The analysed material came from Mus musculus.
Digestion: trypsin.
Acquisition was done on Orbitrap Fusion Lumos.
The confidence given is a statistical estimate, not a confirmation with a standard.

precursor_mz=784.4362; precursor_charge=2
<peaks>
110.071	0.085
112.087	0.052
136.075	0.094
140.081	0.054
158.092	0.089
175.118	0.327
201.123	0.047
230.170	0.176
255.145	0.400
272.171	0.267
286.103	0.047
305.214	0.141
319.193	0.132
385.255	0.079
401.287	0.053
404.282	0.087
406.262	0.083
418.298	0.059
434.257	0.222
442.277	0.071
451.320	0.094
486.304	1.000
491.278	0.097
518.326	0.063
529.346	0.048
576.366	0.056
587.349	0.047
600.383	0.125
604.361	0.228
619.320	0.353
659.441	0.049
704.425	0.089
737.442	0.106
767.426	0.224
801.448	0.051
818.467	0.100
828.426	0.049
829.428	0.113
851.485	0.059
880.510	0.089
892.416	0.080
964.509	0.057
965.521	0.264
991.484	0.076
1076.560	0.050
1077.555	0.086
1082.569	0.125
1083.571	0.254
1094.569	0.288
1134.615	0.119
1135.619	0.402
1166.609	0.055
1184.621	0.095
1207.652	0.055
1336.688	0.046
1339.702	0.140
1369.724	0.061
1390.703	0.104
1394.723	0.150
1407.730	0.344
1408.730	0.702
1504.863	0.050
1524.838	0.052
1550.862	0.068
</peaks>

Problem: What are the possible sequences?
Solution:
1. (tmtpro)-EGLYLSDTLPR	high, 99%

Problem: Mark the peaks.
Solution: y_1 = 175.12, y_2 = 272.17, y_3 = 385.26, y_4 = 486.30, y_7 = 801.45, y_8 = 964.51, y_10 = 1134.62, b_1 = 434.26, b_2 = 491.28, b_3 = 604.36, b_4 = 767.43, b_5 = 880.51, b_7 = 1082.57, y_1-NH3 = 158.09, y_2-NH3 = 255.15, a_1 = 406.26, a_3 = 576.37, imm R-NH3 = 112.09, imm Y = 136.08, intact tag = 305.21

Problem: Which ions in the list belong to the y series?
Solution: y1, y2, y3, y4, y7, y8 and y10.

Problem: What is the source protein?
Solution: Pleckstrin homology-like domain family B member 2 (Phldb2, Q8K1N2), residues 887 to 897.